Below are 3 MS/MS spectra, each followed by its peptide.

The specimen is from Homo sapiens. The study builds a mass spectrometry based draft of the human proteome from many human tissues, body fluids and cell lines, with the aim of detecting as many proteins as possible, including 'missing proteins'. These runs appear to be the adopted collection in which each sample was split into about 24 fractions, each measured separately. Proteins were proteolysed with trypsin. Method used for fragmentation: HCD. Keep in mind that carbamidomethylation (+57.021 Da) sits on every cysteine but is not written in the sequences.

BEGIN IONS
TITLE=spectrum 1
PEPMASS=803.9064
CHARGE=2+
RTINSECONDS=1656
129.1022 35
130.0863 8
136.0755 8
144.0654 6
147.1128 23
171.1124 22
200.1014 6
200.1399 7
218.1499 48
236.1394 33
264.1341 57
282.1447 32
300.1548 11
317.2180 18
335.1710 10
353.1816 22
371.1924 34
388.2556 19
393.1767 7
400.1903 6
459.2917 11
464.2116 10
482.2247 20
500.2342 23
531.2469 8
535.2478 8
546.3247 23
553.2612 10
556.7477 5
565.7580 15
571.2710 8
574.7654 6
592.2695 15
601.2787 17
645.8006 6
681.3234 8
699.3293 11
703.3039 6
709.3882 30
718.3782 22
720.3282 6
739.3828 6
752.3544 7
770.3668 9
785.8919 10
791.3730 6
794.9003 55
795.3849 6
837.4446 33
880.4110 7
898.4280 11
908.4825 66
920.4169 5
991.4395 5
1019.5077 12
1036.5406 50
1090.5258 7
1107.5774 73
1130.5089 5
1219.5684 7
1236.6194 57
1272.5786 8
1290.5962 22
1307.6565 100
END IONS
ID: (ac)-EKAEAQAQYSAAVAK
Est. probability: 99%
Competing matches: none close
Error: -1.0 ppm
Precursor neutral mass: 1605.798 Da
Peaks accounted for: {"y1-H2O": 129.1022, "y1-NH3": 130.0863, "imm Y": 136.0755, "a1": 144.0654, "y1": 147.1128, "internal AV": 171.1124, "internal AQ": 200.1014, "y2-H2O": 200.1399, "y2": 218.1499, "b2-H2O": 282.1447, "b2": 300.1548, "y3": 317.2180, "b3-H2O": 353.1816, "b3": 371.1924, "y4": 388.2556, "internal YSAA": 393.1767, "y5": 459.2917, "b4-H2O": 482.2247, "b4": 500.2342, "b9++": 531.2469, "y6": 546.3247, "b5-H2O": 553.2612, "b10-H2O++": 565.7580, "b5": 571.2710, "b10++": 574.7654, "b11-H2O++": 601.2787, "b12++": 645.8006, "b6-H2O": 681.3234, "b6": 699.3293, "y7": 709.3882, "y14++": 718.3782, "b7-H2O": 752.3544, "b7": 770.3668, "precursor-H2O++": 794.9003, "precursor-NH3++": 795.3849, "y8": 837.4446, "b8-H2O": 880.4110, "b8": 898.4280, "y9": 908.4825, "y10-NH3": 1019.5077, "y10": 1036.5406, "y11": 1107.5774, "b10-H2O": 1130.5089, "b11": 1219.5684, "y12": 1236.6194, "b12-H2O": 1272.5786, "b12": 1290.5962, "y13": 1307.6565}

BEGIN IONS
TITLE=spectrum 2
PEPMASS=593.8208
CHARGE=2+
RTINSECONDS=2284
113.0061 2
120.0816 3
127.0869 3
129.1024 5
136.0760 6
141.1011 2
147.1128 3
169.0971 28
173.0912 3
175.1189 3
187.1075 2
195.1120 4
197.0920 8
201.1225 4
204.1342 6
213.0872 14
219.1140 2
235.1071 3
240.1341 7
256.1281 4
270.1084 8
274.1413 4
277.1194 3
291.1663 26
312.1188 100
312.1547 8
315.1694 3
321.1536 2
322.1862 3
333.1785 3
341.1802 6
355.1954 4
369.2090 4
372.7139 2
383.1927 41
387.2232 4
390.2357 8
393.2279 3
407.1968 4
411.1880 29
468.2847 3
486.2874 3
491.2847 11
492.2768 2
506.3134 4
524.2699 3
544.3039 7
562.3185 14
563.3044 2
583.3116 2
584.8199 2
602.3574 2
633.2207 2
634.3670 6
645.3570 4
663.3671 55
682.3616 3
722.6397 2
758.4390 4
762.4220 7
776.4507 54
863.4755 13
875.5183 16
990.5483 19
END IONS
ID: (ac)-GPDVLTATVSGK
Est. probability: 99%
Competing matches: none close
Error: +2.5 ppm
Precursor neutral mass: 1185.627 Da
Peaks accounted for: {"y1-H2O": 129.1024, "y1": 147.1128, "a2": 169.0971, "internal TA": 173.0912, "y2-NH3": 187.1075, "b2": 197.0920, "internal TV": 201.1225, "y2": 204.1342, "internal PD": 213.0872, "y3-NH3": 274.1413, "y3": 291.1663, "b3": 312.1188, "internal PDV": 312.1547, "a4": 383.1927, "internal LTAT": 387.2232, "y4": 390.2357, "b4": 411.1880, "y5": 491.2847, "b5": 524.2699, "y11++": 544.3039, "y6": 562.3185, "precursor-H2O++": 584.8199, "y7-H2O": 645.3570, "y7": 663.3671, "y8-H2O": 758.4390, "y8": 776.4507, "y9": 875.5183, "y10": 990.5483}

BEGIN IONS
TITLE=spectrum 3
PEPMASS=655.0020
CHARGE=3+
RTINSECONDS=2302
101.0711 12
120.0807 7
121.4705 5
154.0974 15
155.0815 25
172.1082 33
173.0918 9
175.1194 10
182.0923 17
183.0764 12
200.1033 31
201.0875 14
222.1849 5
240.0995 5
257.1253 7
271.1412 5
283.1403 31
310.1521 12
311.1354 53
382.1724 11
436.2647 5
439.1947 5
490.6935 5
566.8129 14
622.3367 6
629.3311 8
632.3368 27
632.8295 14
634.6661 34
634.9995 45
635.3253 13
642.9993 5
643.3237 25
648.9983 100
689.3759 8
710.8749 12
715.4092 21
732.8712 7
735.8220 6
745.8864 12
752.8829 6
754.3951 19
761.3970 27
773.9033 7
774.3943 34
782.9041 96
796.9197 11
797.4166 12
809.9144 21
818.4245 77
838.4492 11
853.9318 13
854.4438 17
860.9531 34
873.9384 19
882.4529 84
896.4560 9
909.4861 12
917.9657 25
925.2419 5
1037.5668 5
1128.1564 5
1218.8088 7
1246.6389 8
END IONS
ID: QAGAAGSR(cit)MNFRPGVLSSR
Est. probability: 98%
Competing matches: none close
Error: -0.6 ppm
Precursor neutral mass: 1961.984 Da
Peaks accounted for: {"a1": 101.0711, "imm F": 120.0807, "internal PG": 155.0815, "a2": 172.1082, "y1": 175.1194, "b2-H2O": 182.0923, "b2-NH3": 183.0764, "b2": 200.1033, "b3-NH3": 240.0995, "b3": 257.1253, "internal AGAA": 271.1412, "b4-H2O": 310.1521, "b4-NH3": 311.1354, "b5-NH3": 382.1724, "y8++": 436.2647, "b6-NH3": 439.1947, "y10++": 566.8129, "y11++": 632.3368, "precursor-H2O+++": 648.9983, "y12++": 710.8749, "y7": 715.4092, "y13-NH3++": 745.8864, "y13++": 754.3951, "y14-H2O++": 773.9033, "y14-NH3++": 774.3943, "y14++": 782.9041, "y15-NH3++": 809.9144, "y15++": 818.4245, "y17-NH3++": 873.9384, "y17++": 882.4529, "y18++": 917.9657, "y11-NH3": 1246.6389}